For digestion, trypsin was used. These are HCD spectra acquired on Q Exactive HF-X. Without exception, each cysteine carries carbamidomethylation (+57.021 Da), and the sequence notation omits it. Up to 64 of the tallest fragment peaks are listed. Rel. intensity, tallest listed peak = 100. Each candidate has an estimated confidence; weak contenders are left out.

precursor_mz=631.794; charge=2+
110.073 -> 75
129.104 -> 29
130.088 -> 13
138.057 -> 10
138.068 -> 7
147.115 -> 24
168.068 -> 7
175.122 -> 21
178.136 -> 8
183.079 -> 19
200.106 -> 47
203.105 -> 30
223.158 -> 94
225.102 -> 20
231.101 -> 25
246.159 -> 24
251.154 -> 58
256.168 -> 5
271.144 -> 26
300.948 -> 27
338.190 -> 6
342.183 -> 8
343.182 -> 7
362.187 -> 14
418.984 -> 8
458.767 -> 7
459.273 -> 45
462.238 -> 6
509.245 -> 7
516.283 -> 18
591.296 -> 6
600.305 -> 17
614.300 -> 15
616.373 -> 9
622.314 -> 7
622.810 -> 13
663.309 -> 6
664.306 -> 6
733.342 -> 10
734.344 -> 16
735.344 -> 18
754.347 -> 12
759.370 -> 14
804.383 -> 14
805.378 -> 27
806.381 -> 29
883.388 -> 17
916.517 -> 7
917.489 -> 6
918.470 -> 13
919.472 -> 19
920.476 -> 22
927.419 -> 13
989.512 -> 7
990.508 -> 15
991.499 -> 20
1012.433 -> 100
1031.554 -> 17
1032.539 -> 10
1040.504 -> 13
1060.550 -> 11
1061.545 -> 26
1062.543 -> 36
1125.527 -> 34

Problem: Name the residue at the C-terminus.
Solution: Residue: arginine (R).

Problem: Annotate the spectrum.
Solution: 175.122 y1, 246.159 y2, 462.238 y4, 754.347 y6, 883.388 y7, 1012.433 y8, 1125.527 y9, 251.154 b2, 509.245 b4, 362.187 b3-18, 223.158 a2, 110.073 imm. H

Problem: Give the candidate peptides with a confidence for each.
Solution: HIEEYESEAR [99%]

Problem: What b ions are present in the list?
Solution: b2 and b4.